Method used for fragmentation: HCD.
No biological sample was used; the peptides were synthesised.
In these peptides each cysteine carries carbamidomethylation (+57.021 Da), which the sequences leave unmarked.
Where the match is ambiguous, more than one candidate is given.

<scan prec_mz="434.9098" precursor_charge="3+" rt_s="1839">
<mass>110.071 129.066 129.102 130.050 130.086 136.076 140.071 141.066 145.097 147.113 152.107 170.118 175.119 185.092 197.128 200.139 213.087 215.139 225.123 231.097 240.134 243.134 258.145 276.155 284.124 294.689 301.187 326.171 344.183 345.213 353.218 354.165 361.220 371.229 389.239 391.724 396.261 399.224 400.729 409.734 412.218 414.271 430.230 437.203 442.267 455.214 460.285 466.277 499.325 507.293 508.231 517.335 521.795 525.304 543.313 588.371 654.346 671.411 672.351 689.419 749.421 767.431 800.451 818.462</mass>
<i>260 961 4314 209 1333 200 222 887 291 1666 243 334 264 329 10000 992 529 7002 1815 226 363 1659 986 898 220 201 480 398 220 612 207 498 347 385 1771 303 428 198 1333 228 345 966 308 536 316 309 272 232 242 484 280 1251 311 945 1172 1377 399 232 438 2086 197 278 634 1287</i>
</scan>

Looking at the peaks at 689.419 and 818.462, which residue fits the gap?
The difference is 129.043, which corresponds to glutamate (E), residue mass 129.043.

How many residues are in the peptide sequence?
11 amino acid residues.

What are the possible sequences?
ELELETAKLEK
Reliability: 0.99

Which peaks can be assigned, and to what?
129.10: y1-H2O
130.09: y1-NH3
147.11: y1
200.14: internal AK
213.09: internal ET-H2O
215.14: a2
225.12: b2-H2O
231.10: internal ET
243.13: b2
258.15: y2-H2O
276.16: y2
294.69: y5^2
301.19: internal TAK
344.18: a3
345.21: y6^2
354.17: b3-H2O
371.23: y3-H2O
389.24: y3
400.73: y7-H2O^2
409.73: y7^2
414.27: internal TAKL
430.23: internal ETAK
442.27: internal AKLE
466.28: y8^2
499.33: y4-H2O
517.34: y4
521.80: y9-H2O^2
588.37: y5
671.41: y6-H2O
689.42: y6
800.45: y7-H2O
818.46: y7

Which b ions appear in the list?
b2.